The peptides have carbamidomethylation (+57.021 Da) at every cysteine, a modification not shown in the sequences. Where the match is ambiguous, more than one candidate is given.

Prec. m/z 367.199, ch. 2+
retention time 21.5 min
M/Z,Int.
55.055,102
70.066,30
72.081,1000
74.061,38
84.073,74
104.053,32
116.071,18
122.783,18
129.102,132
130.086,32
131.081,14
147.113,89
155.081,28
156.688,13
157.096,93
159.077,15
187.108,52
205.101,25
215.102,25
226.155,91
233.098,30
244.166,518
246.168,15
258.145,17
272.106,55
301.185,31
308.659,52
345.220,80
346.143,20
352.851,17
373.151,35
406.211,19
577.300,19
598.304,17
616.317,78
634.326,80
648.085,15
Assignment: VGTMTPK, near certain, 99%
Modified residues: none; Explained intensity: 79%; Bond coverage: 5 of 6; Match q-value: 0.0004; Neutral mass: 732.383 Da
Matched peaks: [(147.113, "y1"), (244.166, "y2"), (577.300, "y5"), (634.326, "y6"), (157.096, "b2"), (258.145, "b3"), (130.086, "y1-NH3"), (226.155, "y2-H2O"), (616.317, "y6-H2O"), (308.659, "y6-H2O++"), (129.102, "a2"), (131.081, "internal-GT-CO"), (159.077, "internal-GT"), (205.101, "internal-TM-CO"), (233.098, "internal-TM"), (70.066, "imm. P"), (72.081, "imm. V"), (74.061, "imm. T"), (104.053, "imm. M")]

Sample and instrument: The sample originates from Streptococcus pneumoniae TIGR4. The study checks for ribosomal protein bL27 and its N-terminal processing in purified 70S ribosomes of Streptococcus pneumoniae. Ribosomes from wild-type TIGR4 are compared with those from a TIGR4 mutant lacking the Prp protease, one run each. Sample details: strain: TIGR4; material: purified 70S ribosome; extract: in-gel trypsin digest, three gel slices. Proteolytic enzyme: trypsin. Data acquired on Q Exactive HF.